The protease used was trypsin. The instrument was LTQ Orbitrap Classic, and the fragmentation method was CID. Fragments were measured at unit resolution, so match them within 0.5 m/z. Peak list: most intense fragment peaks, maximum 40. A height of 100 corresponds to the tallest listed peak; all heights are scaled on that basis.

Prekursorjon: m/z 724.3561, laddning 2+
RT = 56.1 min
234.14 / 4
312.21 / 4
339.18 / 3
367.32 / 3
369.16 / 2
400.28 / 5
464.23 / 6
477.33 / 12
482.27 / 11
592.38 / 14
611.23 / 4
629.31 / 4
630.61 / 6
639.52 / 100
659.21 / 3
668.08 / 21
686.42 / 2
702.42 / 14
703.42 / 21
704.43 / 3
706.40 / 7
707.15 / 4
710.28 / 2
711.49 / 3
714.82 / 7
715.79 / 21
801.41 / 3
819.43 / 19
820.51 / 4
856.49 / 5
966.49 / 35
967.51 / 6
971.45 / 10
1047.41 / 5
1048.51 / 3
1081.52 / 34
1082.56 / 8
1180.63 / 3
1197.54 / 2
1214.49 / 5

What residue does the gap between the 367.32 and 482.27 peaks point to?
Observed difference: 114.95. Matching residue: aspartate (D). Residue mass: 115.03.

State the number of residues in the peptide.
The peptide has 13 residues.

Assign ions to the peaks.
y(2) at 234.14; y(4) at 477.33; y(5) at 592.38; y(7) at 819.43; y(8) at 966.49; y(9) at 1081.52; y(10) at 1180.63; y(11) 2+ at 639.52; y(12) 2+ at 668.08; b(4) at 367.32; b(5) at 482.27; b(6) at 629.31; b(8) at 856.49; b(9) at 971.45; b(11) at 1214.49; y(6)-H2O at 702.42; y(6)-NH3 at 703.42; y(7)-H2O at 801.41; b(5)-H2O at 464.23; b(11)-NH3 at 1197.54; a(4) at 339.18; y(6)-NH3 13C at 704.43; y(7) 13C at 820.51; y(8) 13C at 967.51; y(9) 13C at 1082.56

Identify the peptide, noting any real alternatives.
IGPVDFVQDNESK 99%

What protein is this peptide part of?
dTDP-4-dehydrorhamnose 3,5-epimerase (rfbC_1, A0A174R5B9), residues 39 to 51 (shared; other genes: 1).

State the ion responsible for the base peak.
m/z 639.52 is y(11) 2+: the last 11 residues (PVDFVQDNESK), charge 2+.